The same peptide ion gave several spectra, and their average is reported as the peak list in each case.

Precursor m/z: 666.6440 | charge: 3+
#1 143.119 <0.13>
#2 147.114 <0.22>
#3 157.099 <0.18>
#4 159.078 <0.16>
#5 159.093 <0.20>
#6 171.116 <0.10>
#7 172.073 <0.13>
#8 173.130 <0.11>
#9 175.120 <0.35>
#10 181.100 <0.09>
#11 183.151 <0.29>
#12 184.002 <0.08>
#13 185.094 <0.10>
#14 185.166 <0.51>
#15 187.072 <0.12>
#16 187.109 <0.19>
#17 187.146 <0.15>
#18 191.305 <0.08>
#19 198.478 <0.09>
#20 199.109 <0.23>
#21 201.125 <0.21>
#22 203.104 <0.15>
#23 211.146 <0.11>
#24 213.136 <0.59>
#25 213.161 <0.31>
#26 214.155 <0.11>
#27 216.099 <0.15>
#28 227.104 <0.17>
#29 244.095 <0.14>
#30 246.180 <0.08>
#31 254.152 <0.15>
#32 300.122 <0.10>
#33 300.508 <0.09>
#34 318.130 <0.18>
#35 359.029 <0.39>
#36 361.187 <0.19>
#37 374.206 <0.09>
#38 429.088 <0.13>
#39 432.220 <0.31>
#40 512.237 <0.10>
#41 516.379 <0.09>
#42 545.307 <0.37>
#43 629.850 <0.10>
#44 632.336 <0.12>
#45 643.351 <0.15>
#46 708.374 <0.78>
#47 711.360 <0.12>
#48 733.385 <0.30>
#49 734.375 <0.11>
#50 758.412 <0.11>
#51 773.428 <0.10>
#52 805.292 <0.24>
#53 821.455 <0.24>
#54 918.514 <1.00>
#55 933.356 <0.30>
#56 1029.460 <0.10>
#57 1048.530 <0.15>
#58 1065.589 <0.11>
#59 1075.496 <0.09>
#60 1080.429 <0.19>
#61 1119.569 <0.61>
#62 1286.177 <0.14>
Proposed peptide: TC(cam)DHYQQFPLYLAGER 99%
Molecular formula: C89H128N24O27S
Bond coverage: 9 of 15
Protein: Uncharacterized protein YgaC (ygaC, P0AD53)
Residues: 71-86
Species: Escherichia coli
Order taken from the database: T1-Q6, G14-E15
Annotated peaks: 918.514 y8 | 708.374 y6 | 545.307 y5 | 175.120 y1 | 432.220 y4 | 933.356 b7 | 821.455 y7 | 805.292 b6 | 361.187 y3 | 1080.429 b8 | 1048.530 y9-NH3 | 1065.589 y9 | 734.375 y12-NH3++ | 181.100 y3++ | 374.206 int(PLY)

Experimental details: Sample: Escherichia coli. The spectra were recorded with HCD fragmentation.